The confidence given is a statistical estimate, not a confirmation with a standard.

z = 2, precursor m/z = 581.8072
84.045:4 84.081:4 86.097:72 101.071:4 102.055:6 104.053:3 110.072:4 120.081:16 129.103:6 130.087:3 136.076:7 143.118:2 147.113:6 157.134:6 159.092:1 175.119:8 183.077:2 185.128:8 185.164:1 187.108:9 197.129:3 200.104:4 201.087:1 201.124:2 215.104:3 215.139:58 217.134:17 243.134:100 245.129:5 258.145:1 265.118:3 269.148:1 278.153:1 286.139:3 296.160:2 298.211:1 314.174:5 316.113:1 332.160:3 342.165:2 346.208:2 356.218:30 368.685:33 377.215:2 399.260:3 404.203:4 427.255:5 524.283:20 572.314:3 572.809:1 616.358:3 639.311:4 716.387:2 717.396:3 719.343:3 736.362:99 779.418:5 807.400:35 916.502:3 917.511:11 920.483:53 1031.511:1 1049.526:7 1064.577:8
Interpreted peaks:
175.12	y1
377.22	y3
524.28	y4
639.31	y5
736.36	y6
368.69	y6 2+
807.40	y7
404.20	y7 2+
920.48	y8
1049.53	y9
243.13	b2
356.22	b3
427.26	b4
719.34	y6-NH3
1031.51	y9-H2O
215.14	a2
399.26	a4
572.81	precursor-H2O 2+
157.13	LA-CO internal
185.13	LA internal
296.16	ELA-H2O internal
314.17	ELA internal
84.05	imm E-H2O
86.10	imm L/I
102.06	imm E
120.08	imm F
Best hit: IELAPDFTTR
Match probability: 99%
Monoisotopic mass: 1161.6030 Da
Precursor mass error: -2.7 ppm
Intensity explained: 80%
Bond coverage: 8 of 9
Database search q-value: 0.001

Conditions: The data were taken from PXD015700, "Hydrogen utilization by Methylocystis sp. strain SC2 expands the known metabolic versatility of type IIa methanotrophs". The sample originates from Methylocystis hydrogenophila. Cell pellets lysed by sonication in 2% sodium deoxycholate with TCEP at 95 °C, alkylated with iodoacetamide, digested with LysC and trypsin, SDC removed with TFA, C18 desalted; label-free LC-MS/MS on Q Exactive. The sample: strain: SC2; material: cells. Proteins were cut into peptides with trypsin. MS instrument: Q Exactive.